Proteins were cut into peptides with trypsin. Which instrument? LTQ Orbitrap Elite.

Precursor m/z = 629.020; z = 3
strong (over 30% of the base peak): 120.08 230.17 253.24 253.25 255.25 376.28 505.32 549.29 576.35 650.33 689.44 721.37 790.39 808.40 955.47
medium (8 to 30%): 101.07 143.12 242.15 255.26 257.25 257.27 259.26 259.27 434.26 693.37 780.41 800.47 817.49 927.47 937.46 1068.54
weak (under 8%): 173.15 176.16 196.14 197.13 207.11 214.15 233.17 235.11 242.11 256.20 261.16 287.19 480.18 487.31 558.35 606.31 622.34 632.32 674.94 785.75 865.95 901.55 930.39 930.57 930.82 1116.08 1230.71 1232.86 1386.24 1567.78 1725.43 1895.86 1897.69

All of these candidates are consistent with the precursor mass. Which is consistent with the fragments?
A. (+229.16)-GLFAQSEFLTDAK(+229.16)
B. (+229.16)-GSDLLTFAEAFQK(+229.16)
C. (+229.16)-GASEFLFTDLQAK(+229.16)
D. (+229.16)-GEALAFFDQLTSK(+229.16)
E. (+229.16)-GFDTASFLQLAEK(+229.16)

Chosen: E ((+229.16)-GFDTASFLQLAEK(+229.16)).

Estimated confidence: confident, 99%
Annotated peaks: {"imm F": 120.08, "b6": 808.40, "b6-H2O": 790.39, "y3": 576.35, "b3": 549.29, "b7": 955.47, "b5": 721.37, "tag ion": 230.17, "y1": 376.28, "y2": 505.32, "b4": 650.33, "y4": 689.44, "a7": 927.47, "a6": 780.41, "b7-H2O": 937.46, "int LQ": 242.15, "y5-NH3": 800.47, "b8": 1068.54, "a5": 693.37, "imm Q": 101.07, "y5": 817.49, "b2": 434.26, "int LQ-CO": 214.15, "b4-H2O": 632.32, "y2-H2O": 487.31, "y3-H2O": 558.35, "b1": 287.19, "int FL-CO": 233.17, "int SF-CO": 207.11, "a4": 622.34, "int FL": 261.16, "y6": 930.57, "int SF": 235.11}